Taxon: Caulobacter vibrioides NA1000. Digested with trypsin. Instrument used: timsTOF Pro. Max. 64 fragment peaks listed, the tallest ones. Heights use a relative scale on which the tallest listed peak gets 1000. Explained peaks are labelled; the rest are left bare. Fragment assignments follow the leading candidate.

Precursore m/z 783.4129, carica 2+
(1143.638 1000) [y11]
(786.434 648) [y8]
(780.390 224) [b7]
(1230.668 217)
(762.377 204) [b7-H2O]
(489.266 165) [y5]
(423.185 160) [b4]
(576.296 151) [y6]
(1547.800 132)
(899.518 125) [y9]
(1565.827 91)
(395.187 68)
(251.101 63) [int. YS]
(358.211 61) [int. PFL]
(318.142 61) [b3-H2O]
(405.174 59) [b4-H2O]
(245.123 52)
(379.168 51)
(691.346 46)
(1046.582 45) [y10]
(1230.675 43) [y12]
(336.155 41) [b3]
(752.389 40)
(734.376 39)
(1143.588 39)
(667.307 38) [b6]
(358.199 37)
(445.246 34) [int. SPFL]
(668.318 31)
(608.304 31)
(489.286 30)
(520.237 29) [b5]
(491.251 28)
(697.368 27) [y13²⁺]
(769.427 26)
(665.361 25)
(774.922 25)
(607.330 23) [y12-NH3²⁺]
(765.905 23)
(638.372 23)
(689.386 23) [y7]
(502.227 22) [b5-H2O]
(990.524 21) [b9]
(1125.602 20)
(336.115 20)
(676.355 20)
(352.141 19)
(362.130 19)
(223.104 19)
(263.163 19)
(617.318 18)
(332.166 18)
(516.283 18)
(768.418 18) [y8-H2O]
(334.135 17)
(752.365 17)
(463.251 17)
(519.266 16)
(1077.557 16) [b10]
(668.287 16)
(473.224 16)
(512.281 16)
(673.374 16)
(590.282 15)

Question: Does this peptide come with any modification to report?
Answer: Negative.

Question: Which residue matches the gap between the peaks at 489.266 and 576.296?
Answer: The observed gap, 87.030, agrees with the residue mass of serine (S), 87.032.

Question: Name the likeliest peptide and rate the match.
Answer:
1) ATYSPFLPISPSTGK, 0.99

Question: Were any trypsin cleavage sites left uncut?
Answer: Zero.

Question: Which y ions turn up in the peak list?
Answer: y5, y6, y7, y8, y9, y10, y11, y12 and y13.

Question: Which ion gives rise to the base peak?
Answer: The ion observed at m/z 1143.638 is y11. It represents the last 11 residues (PFLPISPSTGK), charge 1+.

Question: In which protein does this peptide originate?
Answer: Lysine--tRNA ligase (lysS, B8GXH3), residues 211 to 225.